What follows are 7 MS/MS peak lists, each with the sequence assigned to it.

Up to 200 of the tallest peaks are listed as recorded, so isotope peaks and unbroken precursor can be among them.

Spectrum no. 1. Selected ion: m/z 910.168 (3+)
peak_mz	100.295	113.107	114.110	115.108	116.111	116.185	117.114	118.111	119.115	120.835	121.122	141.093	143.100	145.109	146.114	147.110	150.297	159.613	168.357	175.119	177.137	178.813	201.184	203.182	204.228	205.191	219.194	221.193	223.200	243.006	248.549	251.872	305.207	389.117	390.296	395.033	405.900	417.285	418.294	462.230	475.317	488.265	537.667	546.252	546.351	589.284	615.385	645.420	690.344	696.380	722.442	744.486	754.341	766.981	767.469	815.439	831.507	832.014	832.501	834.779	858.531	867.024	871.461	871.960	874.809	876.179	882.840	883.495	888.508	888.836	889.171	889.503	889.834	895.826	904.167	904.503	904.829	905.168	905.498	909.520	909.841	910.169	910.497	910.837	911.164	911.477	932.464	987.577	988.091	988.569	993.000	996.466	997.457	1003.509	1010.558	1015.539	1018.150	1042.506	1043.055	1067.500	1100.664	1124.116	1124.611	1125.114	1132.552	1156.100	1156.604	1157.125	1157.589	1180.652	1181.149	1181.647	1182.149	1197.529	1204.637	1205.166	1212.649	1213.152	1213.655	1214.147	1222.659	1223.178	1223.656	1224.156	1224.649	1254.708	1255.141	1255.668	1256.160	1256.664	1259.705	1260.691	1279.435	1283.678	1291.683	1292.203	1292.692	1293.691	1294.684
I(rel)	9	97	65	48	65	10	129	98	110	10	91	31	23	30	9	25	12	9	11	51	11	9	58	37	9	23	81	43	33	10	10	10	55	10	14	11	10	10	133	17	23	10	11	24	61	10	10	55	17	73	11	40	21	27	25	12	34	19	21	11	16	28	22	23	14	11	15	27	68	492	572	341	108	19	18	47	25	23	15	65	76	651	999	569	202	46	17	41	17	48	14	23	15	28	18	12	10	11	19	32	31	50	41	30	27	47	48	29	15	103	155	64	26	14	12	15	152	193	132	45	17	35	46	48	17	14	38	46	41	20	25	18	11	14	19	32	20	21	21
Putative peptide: [+304.2054]-LGAVVNEIK[+304.2054]EALETTM[+15.9949]TER [99%]
Observed mass: 2727.482 Da
Peak identities: 175.119 -> y1 +R, 754.341 -> y6, 996.466 -> y8 +LE, 1067.500 -> y9 +A, 871.461 -> y12++ +IK[+304.2054]E, 993.000 -> y14++ +NE, 1156.100 -> y18++, 418.294 -> b1 +[+304.2054]-L, 475.317 -> b2 +G, 546.351 -> b3 +A, 645.420 -> b4 +V, 744.486 -> b5 +V, 858.531 -> b6 +N, 987.577 -> b7 +E, 1100.664 -> b8 +I, 766.981 -> b9++ +K[+304.2054], 831.507 -> b10++ +E, 867.024 -> b11++ +A, 988.091 -> b13++ +LE, 690.344 -> y6-CH4SO, 932.464 -> y8-CH4SO, 1204.637 -> b17-NH3++, 390.296 -> a1, 888.836 -> parent-CH4SO+++, 904.167 -> parent-H2O+++, 904.503 -> parent-NH3+++, 910.169 -> parent+++, 113.107 -> reporter, 114.110 -> reporter, 115.108 -> reporter, 116.111 -> reporter, 117.114 -> reporter, 118.111 -> reporter, 119.115 -> reporter, 121.122 -> reporter, 832.014 -> b10++ M+1, 871.960 -> y12++ M+1, 889.171 -> parent-CH4SO+++ M+1, 889.503 -> parent-CH4SO+++ M+2, 889.834 -> parent-CH4SO+++ M+3, 910.497 -> parent+++ M+1, 910.837 -> parent+++ M+2, 911.164 -> parent+++ M+3, 1156.604 -> y18++ M+1

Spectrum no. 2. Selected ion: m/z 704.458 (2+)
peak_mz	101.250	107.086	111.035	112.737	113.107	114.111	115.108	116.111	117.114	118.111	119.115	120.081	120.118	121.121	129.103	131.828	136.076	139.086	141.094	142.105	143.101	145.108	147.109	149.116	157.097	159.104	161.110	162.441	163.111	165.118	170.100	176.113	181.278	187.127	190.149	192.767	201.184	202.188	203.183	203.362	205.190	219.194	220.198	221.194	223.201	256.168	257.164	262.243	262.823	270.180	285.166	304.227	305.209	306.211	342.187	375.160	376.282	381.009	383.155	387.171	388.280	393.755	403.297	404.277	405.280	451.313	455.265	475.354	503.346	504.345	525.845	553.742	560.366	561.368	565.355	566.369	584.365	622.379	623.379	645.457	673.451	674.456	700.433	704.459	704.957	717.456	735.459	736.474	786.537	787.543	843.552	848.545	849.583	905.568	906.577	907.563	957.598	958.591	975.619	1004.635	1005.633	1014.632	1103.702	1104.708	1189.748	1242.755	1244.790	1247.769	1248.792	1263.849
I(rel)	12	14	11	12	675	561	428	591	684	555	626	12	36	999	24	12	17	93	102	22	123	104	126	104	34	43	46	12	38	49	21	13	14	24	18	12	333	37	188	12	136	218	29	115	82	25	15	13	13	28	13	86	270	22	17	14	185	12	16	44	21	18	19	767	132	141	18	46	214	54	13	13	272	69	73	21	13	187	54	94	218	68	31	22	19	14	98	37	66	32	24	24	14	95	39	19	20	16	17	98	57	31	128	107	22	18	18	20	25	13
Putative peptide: [+304.2054]-VVGLLGNK[+304.2054] [99%]
Observed mass: 1406.901 Da
Peak identities: 451.313 -> y1 +K[+304.2054], 565.355 -> y2 +N, 622.379 -> y3 +G, 735.459 -> y4 +L, 848.545 -> y5 +L, 905.568 -> y6 +G, 1004.635 -> y7 +V, 404.277 -> b1 +[+304.2054]-V, 503.346 -> b2 +V, 560.366 -> b3 +G, 673.451 -> b4 +L, 786.537 -> b5 +L, 843.552 -> b6 +G, 957.598 -> b7 +N, 717.456 -> y4-H2O, 376.282 -> a1, 475.354 -> a2, 645.457 -> a4, 704.459 -> parent++, 129.103 -> internal VG-CO, 157.097 -> internal VG, 270.180 -> internal VGL, 305.209 -> tag ion, 113.107 -> reporter, 114.111 -> reporter, 115.108 -> reporter, 116.111 -> reporter, 117.114 -> reporter, 118.111 -> reporter, 119.115 -> reporter, 120.118 -> reporter, 121.121 -> reporter, 306.211 -> tag ion M+1, 405.280 -> b1 M+1, 504.345 -> b2 M+1, 561.368 -> b3 M+1, 623.379 -> y3 M+1, 674.456 -> b4 M+1, 704.957 -> parent++ M+1, 787.543 -> b5 M+1, 906.577 -> y6 M+1, 1005.633 -> y7 M+1

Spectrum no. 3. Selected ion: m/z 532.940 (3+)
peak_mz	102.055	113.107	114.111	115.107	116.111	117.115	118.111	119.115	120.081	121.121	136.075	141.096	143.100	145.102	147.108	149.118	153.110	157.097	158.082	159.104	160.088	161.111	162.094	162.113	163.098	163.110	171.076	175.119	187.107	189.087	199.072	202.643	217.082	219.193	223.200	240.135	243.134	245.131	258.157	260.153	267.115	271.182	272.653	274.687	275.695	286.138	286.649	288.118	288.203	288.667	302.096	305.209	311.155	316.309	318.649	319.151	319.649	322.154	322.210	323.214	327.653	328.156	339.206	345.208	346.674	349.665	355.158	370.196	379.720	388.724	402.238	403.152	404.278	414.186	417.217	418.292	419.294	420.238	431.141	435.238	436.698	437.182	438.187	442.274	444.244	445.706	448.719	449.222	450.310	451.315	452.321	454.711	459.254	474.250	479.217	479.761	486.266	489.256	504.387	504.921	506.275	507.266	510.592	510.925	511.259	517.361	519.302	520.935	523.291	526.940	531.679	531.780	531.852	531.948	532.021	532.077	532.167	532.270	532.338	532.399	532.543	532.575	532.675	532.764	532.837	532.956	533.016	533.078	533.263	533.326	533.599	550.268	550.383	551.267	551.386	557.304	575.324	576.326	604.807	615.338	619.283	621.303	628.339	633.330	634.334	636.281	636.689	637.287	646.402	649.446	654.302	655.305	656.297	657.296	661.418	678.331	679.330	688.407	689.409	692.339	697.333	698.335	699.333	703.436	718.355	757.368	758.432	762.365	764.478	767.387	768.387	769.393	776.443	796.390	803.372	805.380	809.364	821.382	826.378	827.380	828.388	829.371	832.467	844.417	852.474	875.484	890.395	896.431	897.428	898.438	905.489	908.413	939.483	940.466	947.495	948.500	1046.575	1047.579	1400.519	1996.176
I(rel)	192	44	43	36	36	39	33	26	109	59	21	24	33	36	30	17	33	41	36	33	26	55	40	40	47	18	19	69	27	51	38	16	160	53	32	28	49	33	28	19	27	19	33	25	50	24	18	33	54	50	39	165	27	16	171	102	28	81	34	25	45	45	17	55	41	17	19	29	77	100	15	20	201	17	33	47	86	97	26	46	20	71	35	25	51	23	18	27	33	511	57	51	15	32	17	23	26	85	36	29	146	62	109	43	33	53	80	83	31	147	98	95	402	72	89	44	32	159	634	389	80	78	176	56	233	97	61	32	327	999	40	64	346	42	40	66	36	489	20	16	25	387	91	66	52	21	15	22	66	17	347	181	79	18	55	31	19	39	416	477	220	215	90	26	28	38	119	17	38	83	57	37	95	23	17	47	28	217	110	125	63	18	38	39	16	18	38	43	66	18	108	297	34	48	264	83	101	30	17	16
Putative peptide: [+304.2054]-VDGLSEADAM[+15.9949]LR [99%]
Observed mass: 1595.798 Da
Peak identities: 175.119 -> y1 +R, 288.203 -> y2 +L, 435.238 -> y3 +M[+15.9949], 506.275 -> y4 +A, 621.303 -> y5 +D, 311.155 -> y5++, 692.339 -> y6 +A, 346.674 -> y6++, 821.382 -> y7 +E, 908.413 -> y8 +S, 454.711 -> y8++, 404.278 -> b1 +[+304.2054]-V, 519.302 -> b2 +D, 576.326 -> b3 +G, 689.409 -> b4 +L, 776.443 -> b5 +S, 905.489 -> b6 +E, 442.274 -> y4-CH4SO, 245.131 -> y4-NH3++, 557.304 -> y5-CH4SO, 628.339 -> y6-CH4SO, 803.372 -> y7-H2O, 844.417 -> y8-CH4SO, 890.395 -> y8-H2O, 445.706 -> y8-H2O++, 758.432 -> b5-H2O, 661.418 -> a4, 526.940 -> parent-H2O+++, 286.138 -> internal DGL, 288.118 -> internal SEA, 102.055 -> immonium E, 113.107 -> reporter, 114.111 -> reporter, 115.107 -> reporter, 116.111 -> reporter, 117.115 -> reporter, 118.111 -> reporter, 119.115 -> reporter, 121.121 -> reporter

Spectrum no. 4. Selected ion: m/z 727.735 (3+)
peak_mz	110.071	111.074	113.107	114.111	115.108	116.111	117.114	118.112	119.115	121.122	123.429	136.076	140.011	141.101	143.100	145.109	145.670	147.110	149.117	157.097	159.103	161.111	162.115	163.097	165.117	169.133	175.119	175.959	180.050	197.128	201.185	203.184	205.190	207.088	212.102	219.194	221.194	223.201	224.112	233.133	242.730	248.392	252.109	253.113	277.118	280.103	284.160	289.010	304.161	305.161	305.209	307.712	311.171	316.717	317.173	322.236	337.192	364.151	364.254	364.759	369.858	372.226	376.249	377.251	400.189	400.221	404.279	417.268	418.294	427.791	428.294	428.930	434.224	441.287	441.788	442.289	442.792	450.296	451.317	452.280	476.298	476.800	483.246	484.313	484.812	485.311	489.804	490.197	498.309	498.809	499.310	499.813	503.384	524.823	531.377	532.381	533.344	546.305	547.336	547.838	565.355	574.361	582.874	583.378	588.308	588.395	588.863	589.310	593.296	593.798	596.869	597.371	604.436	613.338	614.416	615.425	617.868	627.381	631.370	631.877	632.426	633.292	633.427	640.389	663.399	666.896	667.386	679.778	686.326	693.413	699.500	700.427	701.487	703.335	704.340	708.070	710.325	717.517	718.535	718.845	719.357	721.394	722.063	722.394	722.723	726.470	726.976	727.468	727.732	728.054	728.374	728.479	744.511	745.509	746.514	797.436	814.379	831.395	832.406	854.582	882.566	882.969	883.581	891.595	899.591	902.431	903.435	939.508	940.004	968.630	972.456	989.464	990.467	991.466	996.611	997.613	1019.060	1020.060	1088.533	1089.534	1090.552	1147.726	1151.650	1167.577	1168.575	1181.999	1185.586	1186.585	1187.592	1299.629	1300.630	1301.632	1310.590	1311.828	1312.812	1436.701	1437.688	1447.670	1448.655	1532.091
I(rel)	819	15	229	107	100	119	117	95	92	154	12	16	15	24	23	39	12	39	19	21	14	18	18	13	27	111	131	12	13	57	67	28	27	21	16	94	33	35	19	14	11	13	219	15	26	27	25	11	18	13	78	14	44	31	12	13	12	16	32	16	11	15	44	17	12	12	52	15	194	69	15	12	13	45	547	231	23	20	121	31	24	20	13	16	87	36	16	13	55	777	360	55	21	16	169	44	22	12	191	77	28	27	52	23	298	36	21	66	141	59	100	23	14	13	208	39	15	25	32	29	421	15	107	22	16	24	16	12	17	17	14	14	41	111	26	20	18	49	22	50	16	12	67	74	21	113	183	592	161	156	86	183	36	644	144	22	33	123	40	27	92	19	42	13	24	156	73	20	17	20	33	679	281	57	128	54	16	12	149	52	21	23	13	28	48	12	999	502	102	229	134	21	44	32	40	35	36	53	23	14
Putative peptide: [+304.2054]-LLTIHNPVSAQDGNLER [99%]
Observed mass: 2180.183 Da
Peak identities: 175.119 -> y1 +R, 304.161 -> y2 +E, 588.308 -> y5 +GNL, 703.335 -> y6 +D, 831.395 -> y7 +Q, 902.431 -> y8 +A, 989.464 -> y9 +S, 1088.533 -> y10 +V, 1185.586 -> y11 +P, 593.296 -> y11++, 1299.629 -> y12 +N, 1436.701 -> y13 +H, 718.845 -> y13++, 418.294 -> b1 +[+304.2054]-L, 531.377 -> b2 +L, 632.426 -> b3 +T, 745.509 -> b4 +I, 882.566 -> b5 +H, 441.788 -> b5++, 996.611 -> b6 +N, 498.809 -> b6++, 547.336 -> b7++ +P, 596.869 -> b8++ +V, 640.389 -> b9++ +S, 797.436 -> b12++ +AQD, 882.969 -> b14++ +GN, 939.508 -> b15++ +L, 400.221 -> y3-NH3, 814.379 -> y7-NH3, 1167.577 -> y11-H2O, 710.325 -> y13-NH3++, 614.416 -> b3-H2O, 489.804 -> b6-H2O++, 631.370 -> b9-H2O++, 666.896 -> b10-H2O++, 667.386 -> b10-NH3++, 503.384 -> a2, 604.436 -> a3, 717.517 -> a4, 722.063 -> parent-NH3+++, 727.732 -> parent+++, 169.133 -> internal PV-CO, 197.128 -> internal PV, 212.102 -> internal NP, 224.112 -> internal HN-CO, 252.109 -> internal HN, 284.160 -> internal PVS, 311.171 -> internal NPV, 110.071 -> immonium H, 305.209 -> tag ion, 113.107 -> reporter, 114.111 -> reporter, 115.108 -> reporter, 116.111 -> reporter, 117.114 -> reporter, 118.112 -> reporter, 119.115 -> reporter, 121.122 -> reporter, 111.074 -> immonium H M+1, 253.113 -> internal HN M+1, 442.289 -> b5++ M+1, 442.792 -> b5++ M+2, 499.310 -> b6++ M+1, 499.813 -> b6++ M+2, 532.381 -> b2 M+1, 547.838 -> b7++ M+1, 589.310 -> y5 M+1, 593.798 -> y11++ M+1, 597.371 -> b8++ M+1, 615.425 -> b3-H2O M+1, 631.877 -> b9-H2O++ M+1, 633.427 -> b3 M+1, 704.340 -> y6 M+1, 722.394 -> parent-NH3+++ M+1, 722.723 -> parent-NH3+++ M+2, 746.514 -> b4 M+1, 832.406 -> y7 M+1, 903.435 -> y8 M+1, 940.004 -> b15++ M+1, 990.467 -> y9 M+1, 991.466 -> y9 M+2, 997.613 -> b6 M+1, 1089.534 -> y10 M+1, 1186.585 -> y11 M+1, 1187.592 -> y11 M+2, 1300.630 -> y12 M+1, 1301.632 -> y12 M+2

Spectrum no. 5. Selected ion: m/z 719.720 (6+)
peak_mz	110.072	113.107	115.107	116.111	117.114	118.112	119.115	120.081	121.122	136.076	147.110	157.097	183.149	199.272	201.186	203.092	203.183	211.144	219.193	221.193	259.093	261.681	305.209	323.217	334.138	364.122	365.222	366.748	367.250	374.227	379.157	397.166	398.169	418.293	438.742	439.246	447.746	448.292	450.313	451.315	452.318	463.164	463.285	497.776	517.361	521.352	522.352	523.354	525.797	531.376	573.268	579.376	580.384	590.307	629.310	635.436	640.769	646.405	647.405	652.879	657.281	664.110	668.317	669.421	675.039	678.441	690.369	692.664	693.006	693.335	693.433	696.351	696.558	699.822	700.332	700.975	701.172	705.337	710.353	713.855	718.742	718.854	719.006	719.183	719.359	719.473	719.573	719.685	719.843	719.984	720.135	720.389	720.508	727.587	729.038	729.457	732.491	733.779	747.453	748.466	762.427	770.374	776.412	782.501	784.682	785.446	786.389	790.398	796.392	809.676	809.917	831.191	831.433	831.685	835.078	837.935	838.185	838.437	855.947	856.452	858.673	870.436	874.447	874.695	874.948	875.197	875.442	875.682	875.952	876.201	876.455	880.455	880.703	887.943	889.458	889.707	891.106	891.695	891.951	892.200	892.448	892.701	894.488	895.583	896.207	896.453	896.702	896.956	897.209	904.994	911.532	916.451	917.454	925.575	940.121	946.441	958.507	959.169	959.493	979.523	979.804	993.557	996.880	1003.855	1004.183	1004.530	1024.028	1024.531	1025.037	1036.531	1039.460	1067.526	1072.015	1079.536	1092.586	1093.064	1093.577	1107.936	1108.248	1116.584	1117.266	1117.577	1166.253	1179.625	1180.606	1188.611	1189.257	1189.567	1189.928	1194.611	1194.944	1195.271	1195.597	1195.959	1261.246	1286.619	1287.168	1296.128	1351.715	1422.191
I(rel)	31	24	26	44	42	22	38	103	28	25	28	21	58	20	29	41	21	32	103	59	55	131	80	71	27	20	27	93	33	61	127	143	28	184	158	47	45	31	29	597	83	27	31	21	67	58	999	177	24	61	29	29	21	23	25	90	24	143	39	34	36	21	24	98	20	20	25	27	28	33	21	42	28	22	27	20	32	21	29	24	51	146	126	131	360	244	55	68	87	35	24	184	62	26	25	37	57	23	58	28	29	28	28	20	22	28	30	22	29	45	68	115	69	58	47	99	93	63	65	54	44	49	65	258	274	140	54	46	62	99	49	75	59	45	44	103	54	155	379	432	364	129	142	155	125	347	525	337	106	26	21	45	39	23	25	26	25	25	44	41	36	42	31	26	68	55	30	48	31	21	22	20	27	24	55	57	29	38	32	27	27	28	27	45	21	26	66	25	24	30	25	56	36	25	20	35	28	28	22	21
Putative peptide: [+304.2054]-LLDTM[+15.9949]VGEFLEDHIIHPTFITEHPQIM[+15.9949]SPLAK[+304.2054] [90%]
Observed mass: 4312.276 Da
Peak identities: 451.315 -> y1 +K[+304.2054], 522.352 -> y2 +A, 261.681 -> y2++, 635.436 -> y3 +L, 732.491 -> y4 +P, 366.748 -> y4++, 652.879 -> y9++, 418.293 -> b1 +[+304.2054]-L, 531.376 -> b2 +L, 646.405 -> b3 +D, 747.453 -> b4 +T, 894.488 -> b5 +M[+15.9949], 993.557 -> b6 +V, 1179.625 -> b8 +GE, 1024.028 -> b15++, 1003.855 -> b23+++, 1116.584 -> b26+++ +PQI, 1194.611 -> b28+++ +M[+15.9949]S, 334.138 -> internal GEF, 573.268 -> internal PQIM[+15.9949]S, 110.072 -> immonium H, 305.209 -> tag ion, 113.107 -> reporter, 115.107 -> reporter, 116.111 -> reporter, 117.114 -> reporter, 118.112 -> reporter, 119.115 -> reporter, 121.122 -> reporter, 367.250 -> y4++ M+1, 452.318 -> y1 M+1, 523.354 -> y2 M+1, 647.405 -> b3 M+1, 1004.183 -> b23+++ M+1, 1024.531 -> b15++ M+1, 1025.037 -> b15++ M+2, 1194.944 -> b28+++ M+1, 1195.271 -> b28+++ M+2, 1195.597 -> b28+++ M+3

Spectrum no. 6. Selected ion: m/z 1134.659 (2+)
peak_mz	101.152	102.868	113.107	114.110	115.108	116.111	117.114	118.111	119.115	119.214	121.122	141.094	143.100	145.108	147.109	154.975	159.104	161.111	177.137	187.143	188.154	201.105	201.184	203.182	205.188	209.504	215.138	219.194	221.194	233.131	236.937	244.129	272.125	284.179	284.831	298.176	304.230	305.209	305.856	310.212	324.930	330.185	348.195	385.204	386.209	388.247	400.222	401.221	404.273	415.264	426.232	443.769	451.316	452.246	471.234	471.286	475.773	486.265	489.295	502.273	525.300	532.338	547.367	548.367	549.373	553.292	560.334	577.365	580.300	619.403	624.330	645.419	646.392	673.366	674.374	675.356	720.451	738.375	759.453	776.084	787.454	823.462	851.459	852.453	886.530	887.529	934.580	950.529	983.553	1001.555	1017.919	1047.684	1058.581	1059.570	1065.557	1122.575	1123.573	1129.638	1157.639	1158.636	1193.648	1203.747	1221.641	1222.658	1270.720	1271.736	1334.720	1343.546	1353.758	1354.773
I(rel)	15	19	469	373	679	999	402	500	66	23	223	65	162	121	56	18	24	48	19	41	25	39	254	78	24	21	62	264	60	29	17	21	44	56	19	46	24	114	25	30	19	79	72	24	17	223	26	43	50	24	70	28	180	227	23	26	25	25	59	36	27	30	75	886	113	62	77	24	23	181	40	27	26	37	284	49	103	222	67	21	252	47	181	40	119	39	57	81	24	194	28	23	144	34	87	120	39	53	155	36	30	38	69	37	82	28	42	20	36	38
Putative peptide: [+304.2054]-M[+15.9949]TANLVDGVLTLTAPK[+304.2054] [99%]
Observed mass: 2267.303 Da
Peak identities: 451.316 -> y1 +K[+304.2054], 548.367 -> y2 +P, 619.403 -> y3 +A, 720.451 -> y4 +T, 934.580 -> y6 +TL, 1047.684 -> y7 +L, 1203.747 -> y9 +GV, 452.246 -> b1 +[+304.2054]-M[+15.9949], 553.292 -> b2 +T, 624.330 -> b3 +A, 738.375 -> b4 +N, 851.459 -> b5 +L, 950.529 -> b6 +V, 1065.557 -> b7 +D, 1122.575 -> b8 +G, 1221.641 -> b9 +V, 1334.720 -> b10 +L, 489.295 -> b2-CH4SO, 560.334 -> b3-CH4SO, 674.374 -> b4-CH4SO, 787.454 -> b5-CH4SO, 886.530 -> b6-CH4SO, 1001.555 -> b7-CH4SO, 1157.639 -> b9-CH4SO, 1270.720 -> b10-CH4SO, 525.300 -> a2, 823.462 -> a5, 1193.648 -> a9, 272.125 -> internal VDG, 385.204 -> internal LVDG, 305.209 -> tag ion, 113.107 -> reporter, 114.110 -> reporter, 115.108 -> reporter, 116.111 -> reporter, 117.114 -> reporter, 118.111 -> reporter, 119.115 -> reporter, 121.122 -> reporter, 549.373 -> y2 M+1, 887.529 -> b6-CH4SO M+1, 1123.573 -> b8 M+1, 1158.636 -> b9-CH4SO M+1

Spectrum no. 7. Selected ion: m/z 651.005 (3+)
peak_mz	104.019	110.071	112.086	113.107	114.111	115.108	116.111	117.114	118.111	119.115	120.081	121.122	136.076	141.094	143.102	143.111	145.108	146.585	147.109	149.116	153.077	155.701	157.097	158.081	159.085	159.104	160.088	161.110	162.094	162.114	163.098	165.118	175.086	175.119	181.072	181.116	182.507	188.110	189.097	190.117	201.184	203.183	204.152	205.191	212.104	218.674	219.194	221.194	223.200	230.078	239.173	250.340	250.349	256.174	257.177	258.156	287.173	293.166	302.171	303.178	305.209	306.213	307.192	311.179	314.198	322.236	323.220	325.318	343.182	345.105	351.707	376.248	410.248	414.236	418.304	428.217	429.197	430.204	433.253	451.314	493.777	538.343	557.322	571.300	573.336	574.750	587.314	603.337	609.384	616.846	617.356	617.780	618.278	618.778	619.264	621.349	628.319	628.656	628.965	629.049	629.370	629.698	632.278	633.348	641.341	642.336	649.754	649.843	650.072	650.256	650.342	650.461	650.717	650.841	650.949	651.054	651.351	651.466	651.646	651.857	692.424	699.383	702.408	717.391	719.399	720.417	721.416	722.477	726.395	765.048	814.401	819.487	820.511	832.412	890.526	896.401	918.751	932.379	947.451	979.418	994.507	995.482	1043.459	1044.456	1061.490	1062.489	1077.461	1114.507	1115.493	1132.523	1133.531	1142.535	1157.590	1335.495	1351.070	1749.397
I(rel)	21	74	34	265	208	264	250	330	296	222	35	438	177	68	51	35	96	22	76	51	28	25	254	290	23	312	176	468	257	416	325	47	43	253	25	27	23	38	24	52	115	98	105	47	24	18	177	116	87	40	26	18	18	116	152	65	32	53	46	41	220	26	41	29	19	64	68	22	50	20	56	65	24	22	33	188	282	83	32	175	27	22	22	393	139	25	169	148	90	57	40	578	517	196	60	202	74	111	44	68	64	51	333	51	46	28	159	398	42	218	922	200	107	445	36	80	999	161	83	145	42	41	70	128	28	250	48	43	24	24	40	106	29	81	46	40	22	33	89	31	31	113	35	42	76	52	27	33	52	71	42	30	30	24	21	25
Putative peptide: [+304.2054]-AGTSVVANDDGSPSLTR [99%]
Observed mass: 1949.993 Da
Peak identities: 175.119 -> y1 +R, 573.336 -> y5, 287.173 -> y5++, 717.391 -> y7 +GS, 832.412 -> y8 +D, 947.451 -> y9 +D, 1061.490 -> y10 +N, 1132.523 -> y11 +A, 376.248 -> b1 +[+304.2054]-A, 621.349 -> b4 +GTS, 720.417 -> b5 +V, 819.487 -> b6 +V, 890.526 -> b7 +A, 258.156 -> y2-H2O, 699.383 -> y7-H2O, 814.401 -> y8-H2O, 1043.459 -> y10-H2O, 1044.456 -> y10-NH3, 1114.507 -> y11-H2O, 1115.493 -> y11-NH3, 603.337 -> b4-H2O, 702.408 -> b5-H2O, 692.424 -> a5, 302.171 -> internal SLT, 345.105 -> internal NDD, 112.086 -> immonium R-NH3, 113.107 -> reporter, 114.111 -> reporter, 115.108 -> reporter, 116.111 -> reporter, 117.114 -> reporter, 118.111 -> reporter, 119.115 -> reporter, 121.122 -> reporter, 721.416 -> b5 M+1, 1062.489 -> y10 M+1, 1133.531 -> y11 M+1

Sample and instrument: The sample comes from Phaeodactylum tricornutum. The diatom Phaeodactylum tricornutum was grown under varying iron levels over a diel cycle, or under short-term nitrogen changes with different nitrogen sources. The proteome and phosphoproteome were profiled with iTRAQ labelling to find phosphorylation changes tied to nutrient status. For digestion, trypsin was used. Instrument for these spectra: LTQ Orbitrap Velos.